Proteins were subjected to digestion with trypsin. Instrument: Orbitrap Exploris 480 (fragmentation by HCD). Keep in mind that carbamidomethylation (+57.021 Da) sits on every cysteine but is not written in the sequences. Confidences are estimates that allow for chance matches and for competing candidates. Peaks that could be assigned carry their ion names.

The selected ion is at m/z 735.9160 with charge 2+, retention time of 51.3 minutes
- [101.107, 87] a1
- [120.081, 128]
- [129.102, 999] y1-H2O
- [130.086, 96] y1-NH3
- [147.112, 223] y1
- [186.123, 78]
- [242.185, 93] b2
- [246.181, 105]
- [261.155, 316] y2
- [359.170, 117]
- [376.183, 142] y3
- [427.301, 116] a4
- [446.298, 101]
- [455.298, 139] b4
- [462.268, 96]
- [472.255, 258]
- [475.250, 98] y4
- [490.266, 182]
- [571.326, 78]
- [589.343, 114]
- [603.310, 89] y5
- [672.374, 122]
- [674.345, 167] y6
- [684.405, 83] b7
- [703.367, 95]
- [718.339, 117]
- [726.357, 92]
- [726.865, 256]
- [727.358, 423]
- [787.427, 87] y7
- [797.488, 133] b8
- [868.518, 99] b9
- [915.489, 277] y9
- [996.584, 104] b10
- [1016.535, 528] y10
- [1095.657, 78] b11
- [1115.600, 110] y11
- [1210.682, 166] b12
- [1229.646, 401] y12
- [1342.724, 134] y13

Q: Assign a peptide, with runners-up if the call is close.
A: KINVTGAIAQVDNK
How sure: 99%
Not ruled out: none

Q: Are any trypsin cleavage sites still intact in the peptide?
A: The enzyme failed to cut after K1, giving a count of 1.

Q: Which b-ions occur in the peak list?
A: b2, b4, b7, b8, b9, b10, b11 and b12.